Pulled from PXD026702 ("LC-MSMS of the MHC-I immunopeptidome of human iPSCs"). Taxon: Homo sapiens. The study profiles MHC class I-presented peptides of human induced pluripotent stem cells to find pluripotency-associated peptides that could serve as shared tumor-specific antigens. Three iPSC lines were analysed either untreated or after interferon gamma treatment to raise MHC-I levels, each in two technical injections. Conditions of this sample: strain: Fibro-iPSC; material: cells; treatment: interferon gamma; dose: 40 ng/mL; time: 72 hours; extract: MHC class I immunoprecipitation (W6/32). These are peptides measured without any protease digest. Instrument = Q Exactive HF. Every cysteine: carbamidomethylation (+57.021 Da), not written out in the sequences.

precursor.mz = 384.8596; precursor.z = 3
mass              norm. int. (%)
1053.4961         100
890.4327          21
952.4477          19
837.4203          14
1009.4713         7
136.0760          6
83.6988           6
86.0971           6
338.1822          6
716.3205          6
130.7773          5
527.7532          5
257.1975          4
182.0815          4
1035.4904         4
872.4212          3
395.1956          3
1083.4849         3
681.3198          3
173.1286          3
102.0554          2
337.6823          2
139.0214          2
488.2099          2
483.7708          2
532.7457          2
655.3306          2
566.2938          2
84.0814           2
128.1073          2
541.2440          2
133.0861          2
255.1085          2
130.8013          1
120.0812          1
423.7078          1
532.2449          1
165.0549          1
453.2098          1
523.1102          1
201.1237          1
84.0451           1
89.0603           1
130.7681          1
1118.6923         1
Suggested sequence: VTDRDIDRY
Chance of being right: 0.99
Modified residues: none
Calculated monoisotopic mass: 1151.5571 Da
Precursor mass error: -0.1 ppm
Source protein: Separin (ESPL1, Q14674)
Neutral mass: 1151.557 Da
Explained peaks: 1053.4961 [y8] | 952.4477 [y7] | 837.4203 [y6] | 136.0760 [imm Y] | 86.0971 [imm L/I] | 338.1822 [y2] | 182.0815 [y1] | 1035.4904 [y8-H2O] | 681.3198 [y5] | 173.1286 [a2] | 488.2099 [int TDRD] | 566.2938 [y4] | 453.2098 [y3] | 201.1237 [b2]